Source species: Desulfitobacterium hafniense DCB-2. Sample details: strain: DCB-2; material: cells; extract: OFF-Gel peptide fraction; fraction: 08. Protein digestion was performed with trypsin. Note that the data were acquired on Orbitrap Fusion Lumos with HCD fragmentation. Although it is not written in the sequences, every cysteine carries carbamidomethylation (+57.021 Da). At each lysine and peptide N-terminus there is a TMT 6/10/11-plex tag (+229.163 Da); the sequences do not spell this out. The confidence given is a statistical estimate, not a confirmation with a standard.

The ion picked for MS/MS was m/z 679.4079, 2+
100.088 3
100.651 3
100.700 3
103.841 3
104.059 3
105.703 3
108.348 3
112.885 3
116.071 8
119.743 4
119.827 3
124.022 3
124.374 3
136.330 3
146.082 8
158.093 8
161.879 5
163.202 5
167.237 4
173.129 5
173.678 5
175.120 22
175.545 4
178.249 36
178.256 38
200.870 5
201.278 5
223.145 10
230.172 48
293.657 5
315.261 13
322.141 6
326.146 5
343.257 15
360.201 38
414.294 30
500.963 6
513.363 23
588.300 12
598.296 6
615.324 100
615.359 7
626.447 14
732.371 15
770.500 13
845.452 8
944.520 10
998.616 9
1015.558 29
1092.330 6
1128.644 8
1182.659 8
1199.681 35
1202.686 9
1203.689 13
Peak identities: y(1)+ = 175.120; y(3)+ = 360.201; y(7)+ = 732.371; y(8)+ = 845.452; y(9)+ = 944.520; y(10)+ = 1015.558; b(1)+ = 343.257; b(2)+ = 414.294; b(3)+ = 513.363; b(4)+ = 626.447; b(6)+ = 770.500; b(8)+ = 998.616; y(1)-NH3+ = 158.093; a(1)+ = 315.261; tag ion = 230.172
Sequence: IAVISGLDNAR, probability 0.99
PTMs: only the fixed ones | Chemical formula: C56[13C]4H105N16[15N]O18 | Backbone bonds with an ion: 7 of 10 | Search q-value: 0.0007 | Protein's organism: Desulfitobacterium hafniense | Precursor neutral mass: 1356.801 Da